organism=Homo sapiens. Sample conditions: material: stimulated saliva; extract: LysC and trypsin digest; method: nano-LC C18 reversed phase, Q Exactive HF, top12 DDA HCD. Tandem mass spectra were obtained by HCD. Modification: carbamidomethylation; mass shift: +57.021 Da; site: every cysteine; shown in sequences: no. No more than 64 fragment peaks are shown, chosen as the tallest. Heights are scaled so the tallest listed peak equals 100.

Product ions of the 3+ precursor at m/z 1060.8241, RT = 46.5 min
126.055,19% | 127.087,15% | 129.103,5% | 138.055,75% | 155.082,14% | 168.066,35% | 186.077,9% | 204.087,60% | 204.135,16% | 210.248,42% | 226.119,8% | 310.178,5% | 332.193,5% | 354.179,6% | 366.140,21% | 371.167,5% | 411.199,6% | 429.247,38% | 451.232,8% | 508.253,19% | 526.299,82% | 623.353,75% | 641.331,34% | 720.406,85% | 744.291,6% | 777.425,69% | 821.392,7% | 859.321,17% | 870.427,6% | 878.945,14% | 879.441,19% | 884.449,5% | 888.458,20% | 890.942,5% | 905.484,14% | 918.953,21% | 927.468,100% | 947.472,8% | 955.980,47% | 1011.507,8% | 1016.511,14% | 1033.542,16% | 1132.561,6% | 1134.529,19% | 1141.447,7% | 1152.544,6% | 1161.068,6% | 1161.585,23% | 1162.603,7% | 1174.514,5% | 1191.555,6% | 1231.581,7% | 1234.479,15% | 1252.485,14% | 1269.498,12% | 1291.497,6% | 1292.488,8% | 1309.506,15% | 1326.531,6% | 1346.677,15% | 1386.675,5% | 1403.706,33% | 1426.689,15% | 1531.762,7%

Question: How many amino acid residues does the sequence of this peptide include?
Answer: 32 amino acid residues.

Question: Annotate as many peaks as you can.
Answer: y18++ = 927.468; y7+ = 720.406; y5+ = 526.299; y6+ = 623.353; y8+ = 777.425; y19++ = 955.980; y4+ = 429.247; y14+ = 1403.706; y18-NH3++ = 918.953; y9-NH3+ = 888.458; internal PQQGP = 508.253; y17++ iso1 = 879.441; y10+ = 1033.542; y2+ = 204.135; b14-H2O+ = 1309.506; internal GP-CO = 127.087; y13+ = 1346.677; y9+ = 905.484; y10-NH3+ = 1016.511; b13-H2O+ = 1252.485; internal GP = 155.082; y17++ = 878.945; y19-NH3++ = 947.472; internal PQ = 226.119; internal PPQQ = 451.232; y15+ = 1531.762; y22++ = 1132.561; y17-NH3++ = 870.427; y23++ = 1161.068; internal PQQ = 354.179; internal GPQQ = 411.199; internal QQGG = 371.167; y14-NH3+ = 1386.675; y3+ = 332.193; y1-H2O+ = 129.103

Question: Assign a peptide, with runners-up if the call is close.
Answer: SAGDGNQDDGPQQGPPQQGGQQQQGPPPPQGK (prob. 90%)

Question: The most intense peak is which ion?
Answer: Ion y18++ is the peak at m/z 927.468: the last 18 residues (PPQQGGQQQQGPPPPQGK), charge 2+.

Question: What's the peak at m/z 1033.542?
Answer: m/z: 1033.542 | Ion: y10+ | Description: the last 10 residues (QQGPPPPQGK), charge 1+

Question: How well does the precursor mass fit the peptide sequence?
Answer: theoretical_mz=1060.8157; error=+7.9 ppm.